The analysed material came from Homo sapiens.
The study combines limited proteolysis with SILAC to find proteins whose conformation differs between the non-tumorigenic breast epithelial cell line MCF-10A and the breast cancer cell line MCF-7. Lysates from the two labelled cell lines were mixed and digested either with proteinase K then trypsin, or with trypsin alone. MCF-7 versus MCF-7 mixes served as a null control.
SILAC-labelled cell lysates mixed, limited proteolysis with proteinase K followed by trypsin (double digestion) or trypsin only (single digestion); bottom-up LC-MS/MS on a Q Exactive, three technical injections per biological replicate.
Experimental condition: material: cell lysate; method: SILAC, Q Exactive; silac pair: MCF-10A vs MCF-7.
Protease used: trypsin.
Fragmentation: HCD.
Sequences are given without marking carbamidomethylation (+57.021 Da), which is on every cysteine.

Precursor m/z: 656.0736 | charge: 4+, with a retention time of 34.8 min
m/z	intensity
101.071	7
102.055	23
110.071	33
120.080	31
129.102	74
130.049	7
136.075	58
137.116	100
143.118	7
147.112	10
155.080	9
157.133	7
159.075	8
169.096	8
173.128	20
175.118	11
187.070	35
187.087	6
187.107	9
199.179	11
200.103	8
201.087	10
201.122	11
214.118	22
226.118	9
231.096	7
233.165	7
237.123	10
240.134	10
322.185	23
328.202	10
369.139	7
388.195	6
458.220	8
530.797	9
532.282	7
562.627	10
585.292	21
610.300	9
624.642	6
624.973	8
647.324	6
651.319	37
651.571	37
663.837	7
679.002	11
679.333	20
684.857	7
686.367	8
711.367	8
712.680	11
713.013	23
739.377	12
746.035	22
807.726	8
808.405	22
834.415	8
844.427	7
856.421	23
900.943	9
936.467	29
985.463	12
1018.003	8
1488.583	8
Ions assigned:
ion	m/z
y1	175.12
y2	322.19
y3++	226.12
y12++	739.38
y14+++	562.63
y15++	900.94
y16++	936.47
y16+++	624.64
y17++	1018.00
y17+++	679.00
y18+++	712.68
y21+++	807.73
b2	200.10
y14-H2O++	834.42
b4-NH3	369.14
a1	101.07
precursor-H2O++++	651.32
precursor-NH3++++	651.57
imm(E)	102.06
imm(H)	110.07
imm(F)	120.08
imm(Y)	136.08
y16+++ isotope	624.97
y17+++ isotope	679.33
y18+++ isotope	713.01
Sequences that fit:
1. QAGEVTYADAHKERTNEGVIEFR at M+1 | 0.90
Mods: none; Elemental formula: C112H174N34O39; Explained intensity: 43%; Protein: Serine/arginine-rich splicing factor 6 (SRSF6, Q13247); Observed mass: 2620.265 Da (M+1 peak)